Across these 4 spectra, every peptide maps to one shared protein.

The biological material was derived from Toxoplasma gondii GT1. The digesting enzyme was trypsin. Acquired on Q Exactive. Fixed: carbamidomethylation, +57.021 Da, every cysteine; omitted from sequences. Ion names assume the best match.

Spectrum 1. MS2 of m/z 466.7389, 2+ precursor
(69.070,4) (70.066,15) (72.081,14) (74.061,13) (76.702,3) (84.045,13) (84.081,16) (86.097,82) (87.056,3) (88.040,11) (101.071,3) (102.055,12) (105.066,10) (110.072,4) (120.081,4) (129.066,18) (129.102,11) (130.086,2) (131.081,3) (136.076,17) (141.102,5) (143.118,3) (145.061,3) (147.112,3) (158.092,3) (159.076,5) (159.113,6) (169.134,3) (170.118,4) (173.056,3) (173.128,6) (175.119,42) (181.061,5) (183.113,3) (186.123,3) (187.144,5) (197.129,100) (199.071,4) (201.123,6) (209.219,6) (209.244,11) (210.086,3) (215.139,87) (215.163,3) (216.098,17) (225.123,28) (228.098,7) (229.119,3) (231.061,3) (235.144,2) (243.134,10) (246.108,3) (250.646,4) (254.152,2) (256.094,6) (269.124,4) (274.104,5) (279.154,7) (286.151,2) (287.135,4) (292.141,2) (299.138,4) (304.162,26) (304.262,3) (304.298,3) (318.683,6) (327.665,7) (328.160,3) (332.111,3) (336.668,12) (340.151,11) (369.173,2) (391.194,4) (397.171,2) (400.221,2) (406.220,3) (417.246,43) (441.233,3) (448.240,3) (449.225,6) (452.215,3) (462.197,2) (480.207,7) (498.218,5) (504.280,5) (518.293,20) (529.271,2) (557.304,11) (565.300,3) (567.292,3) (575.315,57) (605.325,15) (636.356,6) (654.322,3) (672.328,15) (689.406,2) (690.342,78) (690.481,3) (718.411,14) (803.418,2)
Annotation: y1 = 175.119 | y2 = 304.162 | y3 = 417.246 | y4 = 518.293 | y5 = 575.315 | y6 = 690.342 | b2 = 243.134 | y1-NH3 = 158.092 | y2-H2O = 286.151 | y2-NH3 = 287.135 | y3-NH3 = 400.221 | y4-H2O++ = 250.646 | y5-H2O = 557.304 | y5-H2O++ = 279.154 | y6-H2O = 672.328 | y6-H2O++ = 336.668 | b2-H2O = 225.123 | b3-H2O = 340.151 | b4-H2O = 397.171 | b5-H2O = 498.218 | a1 = 102.055 | a2 = 215.139 | internal-GT-CO = 131.081 | internal-DG-CO = 145.061 | internal-GT = 159.076 | internal-DG = 173.056 | internal-ID-CO = 201.123 | internal-ID = 229.119 | internal-DGT-H2O = 256.094 | internal-DGT = 274.104 | immonium T = 74.061 | immonium E-H2O = 84.045 | immonium L/I = 86.097 | immonium D = 88.040
Peptide call: EIDGTLER (99%)

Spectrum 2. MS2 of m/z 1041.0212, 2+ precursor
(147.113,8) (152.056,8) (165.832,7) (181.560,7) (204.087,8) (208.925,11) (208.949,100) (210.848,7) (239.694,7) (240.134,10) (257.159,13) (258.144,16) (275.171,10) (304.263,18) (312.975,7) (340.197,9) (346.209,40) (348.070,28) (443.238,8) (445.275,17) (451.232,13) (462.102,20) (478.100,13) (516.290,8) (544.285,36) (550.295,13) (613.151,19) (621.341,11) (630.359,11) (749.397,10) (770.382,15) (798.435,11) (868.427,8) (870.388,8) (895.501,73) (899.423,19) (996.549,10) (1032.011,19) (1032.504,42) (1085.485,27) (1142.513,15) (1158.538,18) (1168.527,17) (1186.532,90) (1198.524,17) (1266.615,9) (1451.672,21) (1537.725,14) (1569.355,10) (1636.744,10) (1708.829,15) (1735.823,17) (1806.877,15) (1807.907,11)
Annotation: y1 = 147.113 | y2 = 275.171 | y3 = 346.209 | y4 = 445.275 | y6 = 630.359 | y8 = 798.435 | y9 = 895.501 | y10 = 996.549 | y15 = 1537.725 | b5 = 443.238 | b6 = 544.285 | b8 = 770.382 | b9 = 899.423 | b11 = 1085.485 | b12 = 1186.532 | b15 = 1451.672 | b17 = 1636.744 | b18 = 1735.823 | b18++ = 868.427 | b19 = 1806.877 | y2-H2O = 257.159 | y2-NH3 = 258.144 | b12-H2O = 1168.527 | a6 = 516.290 | a12 = 1158.538 | precursor-H2O++ = 1032.011 | precursor-NH3++ = 1032.504 | internal-PPAGQ = 451.232 | internal-PPAGQV = 550.295
Peptide call: RGSAATPEEGETPPAGQVAQK (99%)

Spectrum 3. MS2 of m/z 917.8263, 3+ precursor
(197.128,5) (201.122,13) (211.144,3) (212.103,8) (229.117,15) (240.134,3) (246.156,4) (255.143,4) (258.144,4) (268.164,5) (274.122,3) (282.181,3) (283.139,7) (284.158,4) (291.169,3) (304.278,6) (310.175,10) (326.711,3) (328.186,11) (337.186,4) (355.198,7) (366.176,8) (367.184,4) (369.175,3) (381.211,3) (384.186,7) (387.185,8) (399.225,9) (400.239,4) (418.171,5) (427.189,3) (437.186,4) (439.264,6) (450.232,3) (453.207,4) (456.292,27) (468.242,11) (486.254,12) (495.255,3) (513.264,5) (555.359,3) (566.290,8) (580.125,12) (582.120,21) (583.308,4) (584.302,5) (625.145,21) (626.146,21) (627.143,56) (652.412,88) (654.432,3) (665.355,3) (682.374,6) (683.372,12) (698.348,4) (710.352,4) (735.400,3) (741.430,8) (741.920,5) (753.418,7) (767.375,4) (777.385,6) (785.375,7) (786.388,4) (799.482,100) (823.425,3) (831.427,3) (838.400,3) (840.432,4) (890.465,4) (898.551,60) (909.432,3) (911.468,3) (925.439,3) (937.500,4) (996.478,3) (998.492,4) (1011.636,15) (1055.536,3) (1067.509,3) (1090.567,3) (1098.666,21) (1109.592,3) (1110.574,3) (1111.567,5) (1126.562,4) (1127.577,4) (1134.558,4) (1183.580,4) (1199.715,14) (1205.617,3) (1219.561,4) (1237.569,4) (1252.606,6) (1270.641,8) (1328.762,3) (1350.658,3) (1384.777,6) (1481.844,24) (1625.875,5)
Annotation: y2 = 246.156 | y4 = 456.292 | y5 = 555.359 | y6 = 652.412 | y6++ = 326.711 | y7 = 799.482 | y7++ = 400.239 | y8 = 898.551 | y9 = 1011.636 | y10 = 1098.666 | y11 = 1199.715 | y14 = 1384.777 | y15 = 1481.844 | y15++ = 741.430 | y17 = 1625.875 | b2 = 229.117 | b3 = 328.186 | b4 = 399.225 | b5 = 486.254 | b6 = 583.308 | b7 = 682.374 | b8 = 753.418 | b12 = 1055.536 | b13 = 1126.562 | b14 = 1183.580 | b15 = 1270.641 | y4-NH3 = 439.264 | b3-H2O = 310.175 | b4-H2O = 381.211 | b5-H2O = 468.242 | b8-H2O = 735.400 | b15-H2O = 1252.606 | a2 = 201.122 | internal-PV = 197.128 | internal-PI = 211.144 | internal-PGG = 212.103 | internal-VAS-H2O = 240.134 | internal-VAS = 258.144 | internal-PVA = 268.164 | internal-PIA = 282.181 | internal-PGGA = 283.139 | internal-SPV = 284.158 | internal-VASP = 355.198 | internal-PGGAT = 384.186 | internal-PVASAS = 513.264
Peptide call: EVVASPVASASGAGSPGGATSLVFPVPIAR (99%)

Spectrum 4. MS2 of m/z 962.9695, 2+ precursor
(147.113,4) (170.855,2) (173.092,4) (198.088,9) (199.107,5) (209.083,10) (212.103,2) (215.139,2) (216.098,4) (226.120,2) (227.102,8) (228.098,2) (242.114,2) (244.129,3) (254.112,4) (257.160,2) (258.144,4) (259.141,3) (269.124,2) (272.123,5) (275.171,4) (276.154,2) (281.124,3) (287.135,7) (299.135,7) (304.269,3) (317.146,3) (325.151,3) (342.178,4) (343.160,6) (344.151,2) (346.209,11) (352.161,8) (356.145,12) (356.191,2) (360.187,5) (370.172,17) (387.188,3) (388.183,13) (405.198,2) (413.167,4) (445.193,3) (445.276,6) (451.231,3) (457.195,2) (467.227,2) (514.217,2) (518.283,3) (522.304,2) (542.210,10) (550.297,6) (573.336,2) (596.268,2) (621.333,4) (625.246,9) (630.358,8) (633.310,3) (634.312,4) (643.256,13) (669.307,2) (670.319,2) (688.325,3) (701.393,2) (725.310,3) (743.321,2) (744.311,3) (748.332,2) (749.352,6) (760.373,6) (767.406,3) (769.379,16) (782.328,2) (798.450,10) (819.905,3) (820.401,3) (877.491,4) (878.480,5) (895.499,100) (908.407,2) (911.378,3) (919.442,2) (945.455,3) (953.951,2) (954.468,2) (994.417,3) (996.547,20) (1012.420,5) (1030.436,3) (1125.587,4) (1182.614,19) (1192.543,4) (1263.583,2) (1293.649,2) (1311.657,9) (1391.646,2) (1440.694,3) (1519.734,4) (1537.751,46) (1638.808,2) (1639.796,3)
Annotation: y1 = 147.113 | y2 = 275.171 | y3 = 346.209 | y4 = 445.276 | y5 = 573.336 | y6 = 630.358 | y7 = 701.393 | y8 = 798.450 | y9 = 895.499 | y10 = 996.547 | y11 = 1125.587 | y12 = 1182.614 | y13 = 1311.657 | y14 = 1440.694 | y15 = 1537.751 | y15++ = 769.379 | y16 = 1638.808 | y16++ = 819.905 | b3 = 216.098 | b4 = 287.135 | b5 = 388.183 | b8 = 743.321 | b11 = 1030.436 | y2-H2O = 257.160 | y2-NH3 = 258.144 | y9-NH3 = 878.480 | y13-H2O = 1293.649 | y15-H2O = 1519.734 | y15-H2O++ = 760.373 | b3-H2O = 198.088 | b4-H2O = 269.124 | b5-H2O = 370.172 | b6-H2O = 467.227 | b7-H2O = 596.268 | b8-H2O = 725.310 | b9-H2O = 782.328 | b10-H2O = 911.378 | b11-H2O = 1012.420 | a4 = 259.141 | a5 = 360.187 | precursor-H2O++ = 953.951 | internal-AT = 173.092 | internal-TP = 199.107 | internal-PAG = 226.120 | internal-PE = 227.102 | internal-AAT = 244.129 | internal-PEE = 356.145 | internal-AGQV = 356.191 | internal-PEEG = 413.167 | internal-PPAGQ = 451.231 | internal-TPEE = 457.195 | internal-PEEGE = 542.210 | internal-PPAGQV = 550.297 | internal-PEEGET = 643.256 | y16++ isotope = 820.401
Peptide call: GSAATPEEGETPPAGQVAQK (99%)

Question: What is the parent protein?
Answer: FUSE-binding protein 2 / KH-type splicing regulatory protein (TGGT1_216670, S7VUJ0).

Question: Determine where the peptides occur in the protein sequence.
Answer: RGSAATPEEGETPPAGQVAQK (6-26), GSAATPEEGETPPAGQVAQK (7-26), EIDGTLER (149-156), EVVASPVASASGAGSPGGATSLVFPVPIAR (455-484).

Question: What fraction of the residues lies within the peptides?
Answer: covered=59; length=941 residues; coverage=6%